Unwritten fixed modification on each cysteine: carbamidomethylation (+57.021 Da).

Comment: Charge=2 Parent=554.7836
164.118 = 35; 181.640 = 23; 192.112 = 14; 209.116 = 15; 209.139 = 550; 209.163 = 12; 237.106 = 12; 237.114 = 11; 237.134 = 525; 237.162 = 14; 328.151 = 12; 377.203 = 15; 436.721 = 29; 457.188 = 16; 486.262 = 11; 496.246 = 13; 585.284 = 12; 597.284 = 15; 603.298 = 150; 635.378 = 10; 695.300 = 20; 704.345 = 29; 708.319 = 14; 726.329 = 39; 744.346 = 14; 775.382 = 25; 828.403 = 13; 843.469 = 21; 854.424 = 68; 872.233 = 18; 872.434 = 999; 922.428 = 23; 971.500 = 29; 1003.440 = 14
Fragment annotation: 377.203 y3+, 603.298 y5+, 704.345 y6+, 775.382 y7+, 872.434 y8+, 436.721 y8++, 971.500 y9+, 237.134 b2+, 585.284 y5-H2O+, 854.424 y8-H2O+, 209.139 a2+, 328.151 int. TPE, 597.284 int. PATPET
Leading candidate: HVPATPETEK
Match probability: 99%
Precursor mass error: -3.1 ppm
Share of listed intensity explained: 87%
Bond coverage: 6 of 9
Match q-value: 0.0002
Order taken from the database: P6-E7, T8-K10

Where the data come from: Taxon: Saccharomyces cerevisiae. The sample: strain: BY4741; material: isolated vacuoles; genotype: vps35 deletion; time: stationary phase. The enzyme used for digestion was trypsin. Which instrument and fragmentation? Orbitrap Eclipse and HCD.